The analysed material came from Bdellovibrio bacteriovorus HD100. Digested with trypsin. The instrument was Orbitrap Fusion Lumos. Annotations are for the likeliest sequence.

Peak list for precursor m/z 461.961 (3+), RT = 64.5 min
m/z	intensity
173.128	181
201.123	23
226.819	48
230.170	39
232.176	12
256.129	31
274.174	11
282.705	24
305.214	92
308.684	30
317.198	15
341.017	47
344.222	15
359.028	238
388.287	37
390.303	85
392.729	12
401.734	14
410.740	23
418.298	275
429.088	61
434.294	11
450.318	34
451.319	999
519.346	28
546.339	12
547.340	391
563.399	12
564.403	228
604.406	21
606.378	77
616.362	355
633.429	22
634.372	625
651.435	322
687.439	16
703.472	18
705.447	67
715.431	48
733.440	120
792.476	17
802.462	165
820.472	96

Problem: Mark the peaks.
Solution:
* 451.319 = y1 +K(tmtpro)
* 564.403 = y2 +L
* 282.705 = y2(2+)
* 651.435 = y3 +S
* 418.298 = b1 +(tmtpro)-I
* 547.340 = b2 +E
* 634.372 = b3 +S
* 733.440 = b4 +V
* 820.472 = b5 +S
* 434.294 = y1-17
* 633.429 = y3-18
* 616.362 = b3-18
* 715.431 = b4-18
* 802.462 = b5-18
* 390.303 = a1
* 519.346 = a2
* 606.378 = a3
* 705.447 = a4
* 792.476 = a5
* 173.128 = int(SL-28)
* 201.123 = int(SL)
* 305.214 = cleaved tag

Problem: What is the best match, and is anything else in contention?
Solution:
1) (tmtpro)-IESVSLK(tmtpro)	very high

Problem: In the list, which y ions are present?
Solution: y1, y2 and y3.

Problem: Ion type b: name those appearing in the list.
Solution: b1, b2, b3, b4 and b5.

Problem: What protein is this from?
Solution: EF-hand domain-containing protein (Bd2723, Q6MJP7), residues 334 to 340.